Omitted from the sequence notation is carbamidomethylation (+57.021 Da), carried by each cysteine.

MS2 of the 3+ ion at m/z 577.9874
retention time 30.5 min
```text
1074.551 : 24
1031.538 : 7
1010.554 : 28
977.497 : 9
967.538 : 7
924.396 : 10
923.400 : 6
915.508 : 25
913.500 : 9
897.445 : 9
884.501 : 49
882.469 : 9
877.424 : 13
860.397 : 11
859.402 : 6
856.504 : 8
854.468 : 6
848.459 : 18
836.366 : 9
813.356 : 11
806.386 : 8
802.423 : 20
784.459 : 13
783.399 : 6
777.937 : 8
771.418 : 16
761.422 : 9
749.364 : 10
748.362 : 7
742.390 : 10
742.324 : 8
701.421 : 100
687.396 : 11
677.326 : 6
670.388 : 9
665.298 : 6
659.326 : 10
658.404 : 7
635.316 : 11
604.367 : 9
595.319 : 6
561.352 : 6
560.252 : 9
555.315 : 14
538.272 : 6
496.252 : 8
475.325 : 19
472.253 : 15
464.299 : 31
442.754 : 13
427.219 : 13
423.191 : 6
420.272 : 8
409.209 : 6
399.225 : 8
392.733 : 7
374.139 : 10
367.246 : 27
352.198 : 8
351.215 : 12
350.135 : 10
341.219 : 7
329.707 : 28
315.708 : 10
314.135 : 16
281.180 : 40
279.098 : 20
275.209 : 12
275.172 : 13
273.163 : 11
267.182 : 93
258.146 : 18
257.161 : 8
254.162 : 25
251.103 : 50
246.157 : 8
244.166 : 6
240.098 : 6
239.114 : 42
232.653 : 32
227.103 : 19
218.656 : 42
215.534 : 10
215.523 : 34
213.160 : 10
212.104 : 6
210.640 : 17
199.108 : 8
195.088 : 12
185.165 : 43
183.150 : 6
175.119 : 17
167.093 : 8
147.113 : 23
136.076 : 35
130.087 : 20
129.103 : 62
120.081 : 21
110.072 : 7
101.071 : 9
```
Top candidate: LPRPPPPEM(ox)PESLKK
Match probability: 0.99
Other contenders: n/a
Elemental formula: C78H130N20O22S; Calculated mass: 1730.9389 Da; Mass error: +0.8 ppm; Explained intensity: 42%; Bonds covered: 11 of 14; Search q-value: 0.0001; Order not shown by the fragments: L1-R3, S12-L13
What each peak is:
- 129.10: y1-H2O
- 130.09: y1-NH3
- 147.11: y1
- 175.12: b3-H2O++
- 183.15: a2
- 232.65: b4++
- 275.21: y2
- 281.18: b5++
- 314.14: int. PES
- 329.71: b6++
- 351.22: y6++
- 367.25: b3
- 374.14: int. PEM(ox)
- 427.22: int. PESL
- 442.75: b8++
- 464.30: b4
- 475.33: y4
- 555.32: int. PESLK
- 561.35: b5
- 604.37: y5
- 658.40: b6
- 665.30: int. PPPPEM(ox)
- 701.42: y6
- 784.46: y7-CH4SO
- 848.46: y7
- 856.50: a8
- 884.50: b8
- 913.50: y8-CH4SO
- 967.54: b9-CH4SO
- 977.50: y8
- 1010.55: y9-CH4SO
- 1031.54: b9
- 1074.55: y9
Further peaks fit a co-eluting peptide: DYAFVHM(ox)EK, 2+, precursor 578.26. Ions: b2 279.10, b3 350.14, y3 423.19, y4 560.25, y6 806.39, y7 877.42

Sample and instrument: Sample conditions: material: SDS-PAGE gel band of immunoprecipitate; treatment: immunoprecipitation with monoclonal antibody; extract: antibody pull-down, in-gel digest. The protease used was trypsin. Fragmentation | HCD.